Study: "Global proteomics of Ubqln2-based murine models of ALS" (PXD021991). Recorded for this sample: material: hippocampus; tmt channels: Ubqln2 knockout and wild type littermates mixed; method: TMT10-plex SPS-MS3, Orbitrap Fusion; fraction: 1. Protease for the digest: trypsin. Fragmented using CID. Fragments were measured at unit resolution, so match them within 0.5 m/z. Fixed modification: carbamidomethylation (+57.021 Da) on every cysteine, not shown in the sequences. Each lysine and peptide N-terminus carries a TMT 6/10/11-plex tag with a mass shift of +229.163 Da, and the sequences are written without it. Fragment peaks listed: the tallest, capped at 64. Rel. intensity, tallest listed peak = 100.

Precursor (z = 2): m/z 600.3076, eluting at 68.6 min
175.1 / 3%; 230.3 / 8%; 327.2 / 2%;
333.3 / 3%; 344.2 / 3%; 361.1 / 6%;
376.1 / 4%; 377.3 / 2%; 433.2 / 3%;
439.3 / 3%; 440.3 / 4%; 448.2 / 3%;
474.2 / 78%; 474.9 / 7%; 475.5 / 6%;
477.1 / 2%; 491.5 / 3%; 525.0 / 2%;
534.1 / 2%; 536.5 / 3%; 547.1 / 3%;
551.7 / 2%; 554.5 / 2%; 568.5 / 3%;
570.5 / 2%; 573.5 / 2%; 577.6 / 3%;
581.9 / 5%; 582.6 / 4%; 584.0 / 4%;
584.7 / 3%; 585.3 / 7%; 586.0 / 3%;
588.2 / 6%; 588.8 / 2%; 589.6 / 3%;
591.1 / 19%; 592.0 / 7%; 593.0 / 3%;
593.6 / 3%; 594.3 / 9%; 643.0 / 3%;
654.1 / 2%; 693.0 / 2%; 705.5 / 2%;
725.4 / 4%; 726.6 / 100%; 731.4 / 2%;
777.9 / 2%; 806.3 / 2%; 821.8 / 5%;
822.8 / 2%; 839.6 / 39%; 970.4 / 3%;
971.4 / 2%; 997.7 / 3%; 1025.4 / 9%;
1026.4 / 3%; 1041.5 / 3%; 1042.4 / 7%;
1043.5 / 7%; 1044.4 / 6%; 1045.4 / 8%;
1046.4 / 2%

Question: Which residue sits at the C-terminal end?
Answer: R, that is, arginine.

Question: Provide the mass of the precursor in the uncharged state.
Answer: M = (m/z − 1.00728) × 2 = 1198.601 Da.

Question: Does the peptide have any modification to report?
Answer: None.

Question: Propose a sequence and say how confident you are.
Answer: {"MSYDLWR": "98%"}

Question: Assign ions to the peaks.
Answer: y_1 175.1, a_1 333.3, y_2-NH3 344.2, b_2 448.2, y_3 474.2, prec-H2O(2+) 591.1, b_3-NH3 594.3, b_4 726.6, y_6 or b_5 839.6, b_6 1025.4, b_6+i 1026.4

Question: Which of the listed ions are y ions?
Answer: y1 and y3.

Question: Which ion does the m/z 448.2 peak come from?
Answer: The peak at m/z 448.2 comes from b_2, that is, the first 2 residues (MS), charge 1+.